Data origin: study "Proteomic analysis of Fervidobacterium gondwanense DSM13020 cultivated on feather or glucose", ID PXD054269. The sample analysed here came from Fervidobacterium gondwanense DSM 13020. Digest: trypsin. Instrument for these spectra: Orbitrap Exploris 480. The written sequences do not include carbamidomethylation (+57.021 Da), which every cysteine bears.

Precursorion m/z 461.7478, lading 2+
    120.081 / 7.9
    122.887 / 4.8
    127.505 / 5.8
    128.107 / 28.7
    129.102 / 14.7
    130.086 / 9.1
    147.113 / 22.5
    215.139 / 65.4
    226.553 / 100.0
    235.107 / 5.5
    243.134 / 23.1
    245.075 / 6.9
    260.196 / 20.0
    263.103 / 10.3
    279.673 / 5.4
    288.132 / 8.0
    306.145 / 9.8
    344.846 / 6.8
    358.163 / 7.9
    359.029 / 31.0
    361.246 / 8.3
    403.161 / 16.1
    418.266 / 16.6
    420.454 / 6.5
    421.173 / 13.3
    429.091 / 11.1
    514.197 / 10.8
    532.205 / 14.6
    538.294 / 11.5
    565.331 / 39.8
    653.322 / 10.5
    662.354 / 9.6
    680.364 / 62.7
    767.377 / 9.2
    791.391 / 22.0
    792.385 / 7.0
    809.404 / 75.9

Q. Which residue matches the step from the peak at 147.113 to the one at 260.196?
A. Peak-to-peak difference 113.083; matches leucine or isoleucine (L/I), residue mass 113.084.

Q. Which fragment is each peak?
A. 147.113 (y1 +K), 260.196 (y2 +I), 361.246 (y3 +T), 418.266 (y4 +G), 565.331 (y5 +F), 680.364 (y6 +D), 809.404 (y7 +E), 243.134 (b2 +IE), 358.163 (b3 +D), 129.102 (y1-H2O), 130.086 (y1-NH3), 662.354 (y6-H2O), 791.391 (y7-H2O), 792.385 (y7-NH3), 215.139 (a2), 235.107 (DF-CO internal), 245.075 (ED internal), 263.103 (DF internal), 288.132 (FGT-H2O internal), 306.145 (FGT internal), 421.173 (DFGT internal), 120.081 (F immonium)

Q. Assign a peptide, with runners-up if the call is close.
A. IEDFGTIK
Conf.: 0.99

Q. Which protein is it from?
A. Phosphoglucomutase (SAMN02745226_01092, A0A1M7SMK2), residues 181 to 188.

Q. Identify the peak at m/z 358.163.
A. m/z 358.163 is b3: the first 3 residues (IED), charge 1+.

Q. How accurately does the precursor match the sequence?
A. The deviation from the calculated m/z of 461.7477 is +0.3 ppm.

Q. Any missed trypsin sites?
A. No site was missed.